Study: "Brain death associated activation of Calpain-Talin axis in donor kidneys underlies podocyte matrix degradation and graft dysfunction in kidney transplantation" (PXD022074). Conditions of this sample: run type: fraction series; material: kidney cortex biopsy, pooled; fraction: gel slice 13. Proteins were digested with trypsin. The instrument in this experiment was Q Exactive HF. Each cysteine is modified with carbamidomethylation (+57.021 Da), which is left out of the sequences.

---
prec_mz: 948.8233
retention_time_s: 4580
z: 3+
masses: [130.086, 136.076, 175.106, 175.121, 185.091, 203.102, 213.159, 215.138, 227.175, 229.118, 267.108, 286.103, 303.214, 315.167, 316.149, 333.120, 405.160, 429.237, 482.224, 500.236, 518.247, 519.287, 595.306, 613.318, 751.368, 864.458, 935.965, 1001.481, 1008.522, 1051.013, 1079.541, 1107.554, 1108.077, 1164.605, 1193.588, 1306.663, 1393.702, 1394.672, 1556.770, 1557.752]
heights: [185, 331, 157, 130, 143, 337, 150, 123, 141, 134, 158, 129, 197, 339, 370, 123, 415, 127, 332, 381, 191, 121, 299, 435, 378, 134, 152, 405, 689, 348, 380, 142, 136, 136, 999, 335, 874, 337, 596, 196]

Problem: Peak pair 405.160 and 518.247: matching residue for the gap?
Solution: The difference is 113.087, which corresponds to leucine or isoleucine (L/I), residue mass 113.084.

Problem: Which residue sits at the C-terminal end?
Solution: Arginine, symbol R.

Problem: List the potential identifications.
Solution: TTSDLLLVMSNLYSLNAGSLTMSEKR 0.99

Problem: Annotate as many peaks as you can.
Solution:
ion	m/z
imm Y	136.076
a2	175.106
y1	175.121
b2-H2O	185.091
b2	203.102
int(LV)	213.159
int(LT)	215.138
int(LL)	227.175
int(DL)	229.118
y2	303.214
int(SNL)	315.167
int(SDL)	316.149
int(MSN)	333.120
b4	405.160
b5-H2O	500.236
b5	518.247
y4	519.287
b6-H2O	613.318
y6	751.368
y7	864.458
y17++	935.965
y18++	1001.481
y9	1008.522
y19++	1051.013
y10	1079.541
y20++	1107.554
y11	1193.588
y12	1306.663
y13	1393.702
y14	1556.770